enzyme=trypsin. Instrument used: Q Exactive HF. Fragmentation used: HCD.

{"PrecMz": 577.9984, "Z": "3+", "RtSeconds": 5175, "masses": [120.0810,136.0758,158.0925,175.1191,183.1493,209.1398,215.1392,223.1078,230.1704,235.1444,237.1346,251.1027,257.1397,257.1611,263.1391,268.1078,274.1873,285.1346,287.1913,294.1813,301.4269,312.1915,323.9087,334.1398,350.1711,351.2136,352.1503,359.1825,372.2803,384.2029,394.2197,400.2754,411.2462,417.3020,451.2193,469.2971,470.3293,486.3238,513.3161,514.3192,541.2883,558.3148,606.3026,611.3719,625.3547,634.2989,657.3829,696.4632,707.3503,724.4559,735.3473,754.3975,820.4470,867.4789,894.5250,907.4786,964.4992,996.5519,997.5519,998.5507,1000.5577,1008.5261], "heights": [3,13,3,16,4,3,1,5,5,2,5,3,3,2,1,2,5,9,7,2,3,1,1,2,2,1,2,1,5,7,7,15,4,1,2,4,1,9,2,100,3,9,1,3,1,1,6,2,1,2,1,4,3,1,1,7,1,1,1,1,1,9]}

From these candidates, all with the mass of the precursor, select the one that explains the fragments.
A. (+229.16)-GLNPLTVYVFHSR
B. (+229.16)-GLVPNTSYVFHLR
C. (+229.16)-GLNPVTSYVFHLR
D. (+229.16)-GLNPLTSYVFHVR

Choice D ((+229.16)-GLNPLTSYVFHVR).

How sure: confident
Matched peaks: b3 (514.3192), y1 (175.1191), b2 (400.2754), imm Y (136.0758), internal FH (285.1346), a3 (486.3238), y4 (558.3148), y8 (1008.5261), y7 (907.4786), y3-NH3 (394.2197), b1 (287.1913), internal VFH (384.2029), y5 (657.3829), a2 (372.2803), cleaved tag (230.1704), internal HV (237.1346), internal SY-CO (223.1078), y2 (274.1873), y3 (411.2462), y1-NH3 (158.0925), internal HV-CO (209.1398), internal FH-CO (257.1397), imm F (120.0810), b4 (611.3719), y6 (820.4470), internal SY (251.1027), y4-NH3 (541.2883), internal TSY-H2O (334.1398), y2-NH3 (257.1611), a5 (696.4632), b5 (724.4559), internal PLT-H2O (294.1813), internal TSY (352.1503), internal TSYV (451.2193), internal SYV (350.1711), internal YV-CO (235.1444), b7-H2O (894.5250), internal LT (215.1392), internal PLT (312.1915), internal YV (263.1391)